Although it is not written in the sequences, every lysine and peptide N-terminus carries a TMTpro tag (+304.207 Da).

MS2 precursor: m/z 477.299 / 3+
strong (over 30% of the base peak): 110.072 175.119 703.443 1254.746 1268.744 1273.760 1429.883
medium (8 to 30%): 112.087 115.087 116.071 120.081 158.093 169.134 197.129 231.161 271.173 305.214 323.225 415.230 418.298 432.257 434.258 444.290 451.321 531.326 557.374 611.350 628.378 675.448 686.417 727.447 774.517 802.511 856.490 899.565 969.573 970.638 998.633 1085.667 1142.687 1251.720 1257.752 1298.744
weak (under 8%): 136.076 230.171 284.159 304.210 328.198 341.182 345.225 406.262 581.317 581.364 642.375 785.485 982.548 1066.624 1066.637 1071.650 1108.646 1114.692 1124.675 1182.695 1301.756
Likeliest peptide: RLEVPVSGLR
How sure: near certain
Modified residues: only the fixed ones | Matched intensity: 49% | Bond coverage: 9 of 9 | Source protein: Cardiac-enriched FHL2-interacting protein (CEFIP, Q711Q0) | Location: 125-134 | Protein's organism: Homo sapiens | Residues the ladder does not order: none
Fragment annotation:
imm R-17: 112.087
y1-17: 158.093
y1: 175.119
b1^2+: 231.161
PVS internal: 284.159
intact tag: 305.214
y3-17: 328.198
PVSG internal: 341.182
y3: 345.225
y4-17: 415.230
y4: 432.257
y5: 531.326
b2-17: 557.374
y6-17: 611.350
y6: 628.378
a3: 675.448
b3-17: 686.417
b3: 703.443
y7: 727.447
a4: 774.517
b4-17: 785.485
b4: 802.511
y8: 856.490
b5: 899.565
y9: 969.573
a6: 970.638
b6: 998.633
b7: 1085.667
a8: 1114.692
b8-18: 1124.675
b8: 1142.687
precursor: 1429.883

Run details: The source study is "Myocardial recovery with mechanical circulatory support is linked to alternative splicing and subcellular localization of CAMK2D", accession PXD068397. The material is from Homo sapiens. Protease for the digest: trypsin. Instrument for these spectra: Q Exactive HF-X. Charge deconvolution was applied to those fragments whose charge was readable.